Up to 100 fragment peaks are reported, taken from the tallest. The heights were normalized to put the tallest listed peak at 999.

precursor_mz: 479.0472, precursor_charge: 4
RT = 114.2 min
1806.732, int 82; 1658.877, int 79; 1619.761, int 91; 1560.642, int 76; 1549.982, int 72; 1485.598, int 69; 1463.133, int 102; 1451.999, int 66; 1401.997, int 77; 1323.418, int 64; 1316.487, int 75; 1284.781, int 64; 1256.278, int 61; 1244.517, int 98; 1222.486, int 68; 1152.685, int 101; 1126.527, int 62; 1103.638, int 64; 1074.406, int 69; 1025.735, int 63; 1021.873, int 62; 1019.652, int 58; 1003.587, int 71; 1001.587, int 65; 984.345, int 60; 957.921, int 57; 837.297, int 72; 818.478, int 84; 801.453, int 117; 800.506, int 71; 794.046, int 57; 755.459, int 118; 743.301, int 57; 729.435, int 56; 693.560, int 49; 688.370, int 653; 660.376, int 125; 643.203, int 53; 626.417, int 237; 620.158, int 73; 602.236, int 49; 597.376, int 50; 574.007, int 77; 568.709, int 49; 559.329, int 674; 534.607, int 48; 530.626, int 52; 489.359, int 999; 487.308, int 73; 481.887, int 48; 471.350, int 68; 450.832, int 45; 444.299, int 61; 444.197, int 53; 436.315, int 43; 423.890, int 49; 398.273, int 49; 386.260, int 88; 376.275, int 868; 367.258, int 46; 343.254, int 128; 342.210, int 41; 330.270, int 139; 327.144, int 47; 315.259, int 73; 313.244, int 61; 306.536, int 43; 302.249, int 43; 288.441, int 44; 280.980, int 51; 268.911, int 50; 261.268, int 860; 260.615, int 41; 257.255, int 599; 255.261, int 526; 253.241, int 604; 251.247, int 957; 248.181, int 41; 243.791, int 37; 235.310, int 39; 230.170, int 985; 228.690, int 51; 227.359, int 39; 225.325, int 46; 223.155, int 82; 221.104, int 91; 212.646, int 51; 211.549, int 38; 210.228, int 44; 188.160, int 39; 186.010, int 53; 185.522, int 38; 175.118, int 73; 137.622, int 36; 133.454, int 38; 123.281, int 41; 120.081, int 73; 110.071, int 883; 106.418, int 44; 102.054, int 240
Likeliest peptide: [+229.1629]-ITDELK[+229.1629]EHLK[+229.1629] [0.99]
Modified residues: a TMT 6/10/11-plex tag on the N-terminus, a TMT 6/10/11-plex tag on K6 and a TMT 6/10/11-plex tag on K10
Chemical formula: C78[13C]12H152N17[15N]3O24
Matched intensity: 43%
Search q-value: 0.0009
From protein: Structural maintenance of chromosomes protein (MGAL_10B028162, A0A8B6FDQ4)
Organism: Mytilus galloprovincialis
Measured neutral mass: 1912.160 Da
Order not fixed by the main ion series: none
Fragment annotation:
102.054,imm E
110.071,imm H
230.170,cleaved tag
315.259,a(1)+
343.254,b(1)+
376.275,y(1)+
444.299,b(2)+
471.350,y(2)-H2O+
489.359,y(2)+
559.329,b(3)+
626.417,y(3)+
660.376,a(4)+
688.370,b(4)+
729.435,internal ELK[+229.1629]E
755.459,y(4)+
801.453,b(5)+

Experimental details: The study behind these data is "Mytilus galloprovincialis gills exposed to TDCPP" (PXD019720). Sample from Mytilus galloprovincialis. Sample details: run type: fraction series; material: gills; mixed conditions: control, solvent control (acetone) and TDCPP 10 µg/L at 7 and 28 days; extract: high pH reversed-phase peptide fraction; fraction: fraction 5. Proteolysis: trypsin. Analysis was carried out on LTQ Orbitrap Elite.